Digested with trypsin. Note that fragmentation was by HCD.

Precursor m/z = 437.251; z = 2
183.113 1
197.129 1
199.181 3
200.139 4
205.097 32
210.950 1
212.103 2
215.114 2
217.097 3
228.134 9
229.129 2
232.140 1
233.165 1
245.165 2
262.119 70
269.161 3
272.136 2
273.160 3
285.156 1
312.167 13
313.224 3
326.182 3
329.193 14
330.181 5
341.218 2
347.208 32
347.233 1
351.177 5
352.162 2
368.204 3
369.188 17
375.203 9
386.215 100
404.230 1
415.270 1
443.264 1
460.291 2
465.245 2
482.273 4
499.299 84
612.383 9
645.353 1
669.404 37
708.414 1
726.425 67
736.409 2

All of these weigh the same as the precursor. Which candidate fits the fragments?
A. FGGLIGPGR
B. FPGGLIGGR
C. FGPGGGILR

Candidate A. Matching b and y ions: 10 for A, 2 for B and 3 for C.

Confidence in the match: 0.99
Ion assignments:
b2 205.097
internal GPG 212.103
y2-NH3 215.114
internal GGL 228.134
y2 232.140
b3 262.119
y3-NH3 312.167
y3 329.193
internal GGLI 341.218
a4 347.208
y4-H2O 368.204
y4-NH3 369.188
b4 375.203
y4 386.215
y5-NH3 482.273
y5 499.299
y6 612.383
y7 669.404
y8 726.425